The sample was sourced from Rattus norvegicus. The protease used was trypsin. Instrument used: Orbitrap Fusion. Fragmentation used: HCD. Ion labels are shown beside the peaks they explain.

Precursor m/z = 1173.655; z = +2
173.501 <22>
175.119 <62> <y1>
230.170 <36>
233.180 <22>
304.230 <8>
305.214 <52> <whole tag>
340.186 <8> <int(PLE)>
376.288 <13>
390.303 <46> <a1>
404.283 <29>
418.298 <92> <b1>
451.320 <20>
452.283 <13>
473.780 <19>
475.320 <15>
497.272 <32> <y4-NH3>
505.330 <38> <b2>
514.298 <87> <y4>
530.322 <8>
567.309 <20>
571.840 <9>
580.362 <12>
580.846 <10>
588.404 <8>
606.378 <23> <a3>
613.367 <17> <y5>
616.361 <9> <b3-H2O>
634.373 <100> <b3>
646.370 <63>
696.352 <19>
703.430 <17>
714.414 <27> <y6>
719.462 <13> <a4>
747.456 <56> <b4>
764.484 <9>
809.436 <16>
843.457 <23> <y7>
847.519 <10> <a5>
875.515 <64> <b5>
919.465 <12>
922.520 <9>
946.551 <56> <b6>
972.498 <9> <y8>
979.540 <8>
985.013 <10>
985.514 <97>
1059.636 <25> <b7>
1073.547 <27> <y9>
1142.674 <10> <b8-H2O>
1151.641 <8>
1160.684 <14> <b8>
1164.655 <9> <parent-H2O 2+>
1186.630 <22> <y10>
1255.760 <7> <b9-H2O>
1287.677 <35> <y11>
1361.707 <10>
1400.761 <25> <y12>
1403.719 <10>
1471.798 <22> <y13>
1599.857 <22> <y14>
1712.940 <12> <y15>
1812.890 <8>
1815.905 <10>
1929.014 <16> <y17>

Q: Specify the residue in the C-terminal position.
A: Arginine (R).

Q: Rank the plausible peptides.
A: [+304.2071]-LSEIQALTLTEETVPLER, very high, 99%